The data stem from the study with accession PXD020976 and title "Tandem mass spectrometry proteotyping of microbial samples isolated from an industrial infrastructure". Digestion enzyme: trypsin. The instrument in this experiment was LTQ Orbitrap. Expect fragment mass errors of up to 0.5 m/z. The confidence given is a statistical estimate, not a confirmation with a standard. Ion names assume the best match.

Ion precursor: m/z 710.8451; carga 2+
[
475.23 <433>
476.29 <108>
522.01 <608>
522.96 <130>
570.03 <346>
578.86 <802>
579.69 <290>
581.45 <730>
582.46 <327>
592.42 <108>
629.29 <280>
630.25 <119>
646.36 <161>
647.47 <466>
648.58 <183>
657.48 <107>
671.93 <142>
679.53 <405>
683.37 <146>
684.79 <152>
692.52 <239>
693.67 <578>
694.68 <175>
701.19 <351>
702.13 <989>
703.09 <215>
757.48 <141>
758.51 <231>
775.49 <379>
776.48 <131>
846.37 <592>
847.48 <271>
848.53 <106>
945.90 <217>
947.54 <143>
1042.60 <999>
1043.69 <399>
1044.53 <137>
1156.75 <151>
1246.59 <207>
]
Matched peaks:
475.23: y4+
647.47: y6+
775.49: y7+
846.37: y8+
1042.60: y10+
522.01: y10++
1156.75: y11+
578.86: y11++
646.36: b6+
1246.59: b12+
757.48: b7-NH3+ or y7-H2O+
702.13: prec-H2O++
648.58: y6+ isotope
776.48: y7+ isotope
847.48: y8+ isotope
1043.69: y10+ isotope
Shortlist:
#1 YTNPVAQGDGKDR: 99%
Mods: none
Theoretical neutral mass: 1419.6743 Da
Precursor error: +1.0 ppm
Intensity explained: 54%
Cleavages seen: 7 of 12
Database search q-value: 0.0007
Source protein: FAD dependent oxidoreductase (LEL_03821, A0A168JEI7)
Residues: 318-330
Neutral mass: 1419.676 Da
Order not shown by the fragments: Y1-T2, P4-V5, G8-D9, G10-D12